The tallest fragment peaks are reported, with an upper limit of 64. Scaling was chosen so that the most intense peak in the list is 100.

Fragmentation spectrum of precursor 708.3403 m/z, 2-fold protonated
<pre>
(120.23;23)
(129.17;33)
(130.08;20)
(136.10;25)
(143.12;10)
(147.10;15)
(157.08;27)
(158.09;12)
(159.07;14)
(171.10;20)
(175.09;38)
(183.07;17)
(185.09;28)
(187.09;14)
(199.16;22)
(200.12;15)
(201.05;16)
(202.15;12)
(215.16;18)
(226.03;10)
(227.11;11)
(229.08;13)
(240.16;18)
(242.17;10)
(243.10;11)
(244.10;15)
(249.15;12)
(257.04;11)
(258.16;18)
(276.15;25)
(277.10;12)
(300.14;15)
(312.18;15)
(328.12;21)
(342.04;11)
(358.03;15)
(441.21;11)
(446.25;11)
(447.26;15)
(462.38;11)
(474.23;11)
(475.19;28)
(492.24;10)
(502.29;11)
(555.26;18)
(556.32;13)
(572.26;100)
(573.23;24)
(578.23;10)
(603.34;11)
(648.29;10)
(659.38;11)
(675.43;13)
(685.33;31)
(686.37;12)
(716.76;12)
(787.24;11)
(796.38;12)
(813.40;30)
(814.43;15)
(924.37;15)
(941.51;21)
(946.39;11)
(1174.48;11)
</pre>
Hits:
- [Gln->pyro-Glu]-QSEFQQLPYHR (prob. 0.99)
PTMs: cyclisation to pyroglutamate on the N-terminus | Chemical formula: C64H90N18O19 | Calculated mass: 1414.6630 Da | Precursor mass error: +2.2 ppm | Matched intensity: 48% | Bonds covered: 8 of 10 | Protein match: CCR4-NOT transcription complex subunit 1 (Cnot1, Q6ZQ08) | Protein positions: 1981-1991 | Taxon: Mus musculus
Annotation: y4 572.26; y1 175.09; y5 685.33; y6 813.40; b4 or y3 475.19; y1-H2O 157.08; Imm-Y 136.10; y4 13C 573.23; Imm-F 120.23; b2 199.16; y7 941.51; b3 328.12; a2 171.10; y4-NH3 555.26; b8-NH3 924.37; y2 312.18; a3 300.14; a4 447.26; y6 13C 814.43; y5 13C 686.37; y6-NH3 796.38; b5 603.34

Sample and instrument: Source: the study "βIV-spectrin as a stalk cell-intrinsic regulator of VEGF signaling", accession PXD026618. Organism: Mus musculus. Conditions of this sample: material: endothelial cells. Note that the instrument was Orbitrap Fusion Lumos. Low-resolution MS/MS; allow 0.5 m/z on fragment masses.